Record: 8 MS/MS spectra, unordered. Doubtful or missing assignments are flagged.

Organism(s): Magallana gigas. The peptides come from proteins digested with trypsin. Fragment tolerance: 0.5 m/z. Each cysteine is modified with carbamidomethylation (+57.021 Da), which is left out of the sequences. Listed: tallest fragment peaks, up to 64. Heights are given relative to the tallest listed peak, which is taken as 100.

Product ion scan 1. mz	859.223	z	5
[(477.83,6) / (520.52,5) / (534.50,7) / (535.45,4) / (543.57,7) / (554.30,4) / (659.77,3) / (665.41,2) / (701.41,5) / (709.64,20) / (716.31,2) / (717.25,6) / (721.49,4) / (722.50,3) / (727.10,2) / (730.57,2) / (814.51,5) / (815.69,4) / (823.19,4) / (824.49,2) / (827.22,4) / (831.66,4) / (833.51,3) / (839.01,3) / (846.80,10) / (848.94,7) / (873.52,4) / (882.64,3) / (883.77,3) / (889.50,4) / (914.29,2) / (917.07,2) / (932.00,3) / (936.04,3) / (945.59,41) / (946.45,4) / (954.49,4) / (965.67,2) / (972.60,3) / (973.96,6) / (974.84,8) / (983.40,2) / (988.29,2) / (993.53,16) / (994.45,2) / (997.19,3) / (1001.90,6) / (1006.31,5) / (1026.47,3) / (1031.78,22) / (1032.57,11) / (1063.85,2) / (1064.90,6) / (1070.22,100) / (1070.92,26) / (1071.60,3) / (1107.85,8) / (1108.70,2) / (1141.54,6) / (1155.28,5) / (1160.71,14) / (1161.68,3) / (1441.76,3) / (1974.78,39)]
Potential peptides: not identified

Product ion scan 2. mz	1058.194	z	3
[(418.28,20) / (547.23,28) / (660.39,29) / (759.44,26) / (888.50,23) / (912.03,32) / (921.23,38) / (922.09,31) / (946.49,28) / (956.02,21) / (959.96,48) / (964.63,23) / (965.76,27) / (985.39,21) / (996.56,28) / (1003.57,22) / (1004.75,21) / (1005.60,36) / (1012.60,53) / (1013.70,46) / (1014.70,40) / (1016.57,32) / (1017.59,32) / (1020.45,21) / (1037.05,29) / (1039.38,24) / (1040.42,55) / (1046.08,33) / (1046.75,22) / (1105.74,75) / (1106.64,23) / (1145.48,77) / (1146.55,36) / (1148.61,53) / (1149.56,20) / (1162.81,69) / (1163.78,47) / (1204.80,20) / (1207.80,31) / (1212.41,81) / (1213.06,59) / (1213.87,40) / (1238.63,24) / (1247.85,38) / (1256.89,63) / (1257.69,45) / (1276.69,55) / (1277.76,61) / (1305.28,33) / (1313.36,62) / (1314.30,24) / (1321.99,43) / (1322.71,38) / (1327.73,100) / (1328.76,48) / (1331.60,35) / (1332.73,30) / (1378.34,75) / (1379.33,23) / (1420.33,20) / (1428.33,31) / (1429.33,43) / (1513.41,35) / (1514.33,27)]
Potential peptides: none found

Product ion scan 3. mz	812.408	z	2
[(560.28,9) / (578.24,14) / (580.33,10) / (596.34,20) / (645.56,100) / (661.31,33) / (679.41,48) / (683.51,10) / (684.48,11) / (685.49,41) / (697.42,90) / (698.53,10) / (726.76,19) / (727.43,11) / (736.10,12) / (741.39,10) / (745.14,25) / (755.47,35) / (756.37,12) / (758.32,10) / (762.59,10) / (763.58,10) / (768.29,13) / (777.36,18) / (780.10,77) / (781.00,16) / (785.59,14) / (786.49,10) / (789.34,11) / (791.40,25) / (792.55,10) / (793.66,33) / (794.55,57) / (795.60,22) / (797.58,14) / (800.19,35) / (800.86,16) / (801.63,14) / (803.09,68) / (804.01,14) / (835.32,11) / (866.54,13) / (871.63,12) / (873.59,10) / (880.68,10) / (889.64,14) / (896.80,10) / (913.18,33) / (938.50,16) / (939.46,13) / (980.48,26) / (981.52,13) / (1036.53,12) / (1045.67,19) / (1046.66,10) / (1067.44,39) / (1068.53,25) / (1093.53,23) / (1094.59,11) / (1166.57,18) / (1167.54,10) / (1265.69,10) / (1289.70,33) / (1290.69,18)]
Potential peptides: no confident match

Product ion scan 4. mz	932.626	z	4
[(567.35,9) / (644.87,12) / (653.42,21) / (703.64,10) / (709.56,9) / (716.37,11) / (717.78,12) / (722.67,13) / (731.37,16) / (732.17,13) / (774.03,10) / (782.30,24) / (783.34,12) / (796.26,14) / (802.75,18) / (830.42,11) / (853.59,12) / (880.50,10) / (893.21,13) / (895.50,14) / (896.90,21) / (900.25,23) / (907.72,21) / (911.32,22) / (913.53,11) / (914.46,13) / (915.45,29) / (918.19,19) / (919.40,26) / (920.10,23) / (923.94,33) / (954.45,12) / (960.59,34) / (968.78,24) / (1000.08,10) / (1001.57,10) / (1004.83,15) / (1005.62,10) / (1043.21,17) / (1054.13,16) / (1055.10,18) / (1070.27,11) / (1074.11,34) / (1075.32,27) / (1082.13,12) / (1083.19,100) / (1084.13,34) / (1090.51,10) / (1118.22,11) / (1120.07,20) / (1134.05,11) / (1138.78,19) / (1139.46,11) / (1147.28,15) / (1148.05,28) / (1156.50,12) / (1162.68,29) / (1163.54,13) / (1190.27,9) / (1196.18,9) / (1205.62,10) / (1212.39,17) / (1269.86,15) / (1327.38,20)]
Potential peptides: no confident match

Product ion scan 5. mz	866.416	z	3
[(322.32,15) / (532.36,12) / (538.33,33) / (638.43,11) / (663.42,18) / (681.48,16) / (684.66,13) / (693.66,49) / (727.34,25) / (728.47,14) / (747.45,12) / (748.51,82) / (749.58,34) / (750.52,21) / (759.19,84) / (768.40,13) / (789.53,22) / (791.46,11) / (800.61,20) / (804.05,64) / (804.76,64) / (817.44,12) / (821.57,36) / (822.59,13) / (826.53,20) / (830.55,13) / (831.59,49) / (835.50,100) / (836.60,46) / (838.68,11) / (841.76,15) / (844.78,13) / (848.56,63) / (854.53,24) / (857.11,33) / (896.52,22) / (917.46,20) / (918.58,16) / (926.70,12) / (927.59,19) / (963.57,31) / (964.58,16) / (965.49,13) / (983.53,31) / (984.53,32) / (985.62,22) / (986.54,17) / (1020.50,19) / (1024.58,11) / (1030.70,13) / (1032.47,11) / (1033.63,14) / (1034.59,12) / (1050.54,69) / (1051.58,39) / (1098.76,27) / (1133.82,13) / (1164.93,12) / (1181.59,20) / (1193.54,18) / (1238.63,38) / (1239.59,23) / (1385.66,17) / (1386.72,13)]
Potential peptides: no reliable match

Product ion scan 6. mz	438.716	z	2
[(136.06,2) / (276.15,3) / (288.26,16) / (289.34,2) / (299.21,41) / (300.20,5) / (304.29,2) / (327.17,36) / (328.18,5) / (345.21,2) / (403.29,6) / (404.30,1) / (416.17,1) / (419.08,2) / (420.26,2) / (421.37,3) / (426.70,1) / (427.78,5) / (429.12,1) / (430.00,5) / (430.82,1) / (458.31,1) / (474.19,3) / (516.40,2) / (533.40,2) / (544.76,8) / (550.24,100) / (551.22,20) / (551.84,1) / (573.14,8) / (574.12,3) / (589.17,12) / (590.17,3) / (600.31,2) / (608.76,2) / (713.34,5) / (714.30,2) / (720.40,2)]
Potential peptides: no reliable match

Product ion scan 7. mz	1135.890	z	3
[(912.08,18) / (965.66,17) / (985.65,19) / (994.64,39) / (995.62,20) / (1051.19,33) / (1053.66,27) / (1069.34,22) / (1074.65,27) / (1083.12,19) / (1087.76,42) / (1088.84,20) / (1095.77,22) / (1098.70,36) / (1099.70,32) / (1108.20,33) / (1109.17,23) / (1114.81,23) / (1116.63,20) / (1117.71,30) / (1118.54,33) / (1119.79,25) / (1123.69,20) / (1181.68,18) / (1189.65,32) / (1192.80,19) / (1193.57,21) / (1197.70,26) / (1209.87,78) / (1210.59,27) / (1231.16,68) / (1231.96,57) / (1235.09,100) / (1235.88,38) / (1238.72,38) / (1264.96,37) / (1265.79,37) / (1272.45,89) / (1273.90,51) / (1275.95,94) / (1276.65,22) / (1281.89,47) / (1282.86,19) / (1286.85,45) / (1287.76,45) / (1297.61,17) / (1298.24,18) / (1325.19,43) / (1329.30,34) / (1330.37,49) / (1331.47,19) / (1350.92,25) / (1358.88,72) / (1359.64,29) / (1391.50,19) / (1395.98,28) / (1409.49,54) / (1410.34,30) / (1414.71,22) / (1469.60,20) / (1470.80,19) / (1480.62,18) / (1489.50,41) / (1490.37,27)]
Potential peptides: no confident match

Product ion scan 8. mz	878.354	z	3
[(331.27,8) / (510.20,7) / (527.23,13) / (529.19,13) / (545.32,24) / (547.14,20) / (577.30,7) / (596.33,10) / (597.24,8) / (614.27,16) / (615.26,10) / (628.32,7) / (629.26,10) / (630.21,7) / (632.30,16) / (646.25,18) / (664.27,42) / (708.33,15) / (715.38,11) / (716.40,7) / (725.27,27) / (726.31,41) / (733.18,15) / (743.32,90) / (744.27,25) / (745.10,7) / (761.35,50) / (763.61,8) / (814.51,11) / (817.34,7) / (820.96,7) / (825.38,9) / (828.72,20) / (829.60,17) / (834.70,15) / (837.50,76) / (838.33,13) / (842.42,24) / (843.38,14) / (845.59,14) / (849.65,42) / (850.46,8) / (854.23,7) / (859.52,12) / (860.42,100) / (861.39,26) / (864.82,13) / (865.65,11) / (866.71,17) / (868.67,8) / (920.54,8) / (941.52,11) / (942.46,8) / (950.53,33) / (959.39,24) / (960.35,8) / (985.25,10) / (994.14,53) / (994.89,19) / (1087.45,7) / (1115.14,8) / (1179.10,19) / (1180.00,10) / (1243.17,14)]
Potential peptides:
- SSYYLSCDMHKM(ox)YTSDENEEK | 45%
- SSYYLSCDM(ox)HKMYTSDENEEK | 10%
- anything else | 45%
The peaks do not settle the modification site.
Ions assigned (top candidate):
[(331.27,8) ? / (510.20,7) ? / (527.23,13) ? / (529.19,13) ? / (545.32,24) ? / (547.14,20) ? / (577.30,7) ? / (596.33,10) b5-H2O / (597.24,8) ? / (614.27,16) b5 / (615.26,10) ? / (628.32,7) ? / (629.26,10) ? / (630.21,7) ? / (632.30,16) ? / (646.25,18) ? / (664.27,42) ? / (708.33,15) ? / (715.38,11) ? / (716.40,7) ? / (725.27,27) ? / (726.31,41) ? / (733.18,15) ? / (743.32,90) ? / (744.27,25) ? / (745.10,7) ? / (761.35,50) ? / (763.61,8) ? / (814.51,11) ? / (817.34,7) ? / (820.96,7) ? / (825.38,9) ? / (828.72,20) ? / (829.60,17) ? / (834.70,15) ? / (837.50,76) ? / (838.33,13) ? / (842.42,24) ? / (843.38,14) ? / (845.59,14) ? / (849.65,42) y20^3+ / (850.46,8) ? / (854.23,7) ? / (859.52,12) ? / (860.42,100) ? / (861.39,26) ? / (864.82,13) ? / (865.65,11) ? / (866.71,17) ? / (868.67,8) ? / (920.54,8) ? / (941.52,11) ? / (942.46,8) ? / (950.53,33) ? / (959.39,24) ? / (960.35,8) ? / (985.25,10) ? / (994.14,53) ? / (994.89,19) ? / (1087.45,7) ? / (1115.14,8) b18^2+ / (1179.10,19) ? / (1180.00,10) ? / (1243.17,14) ?]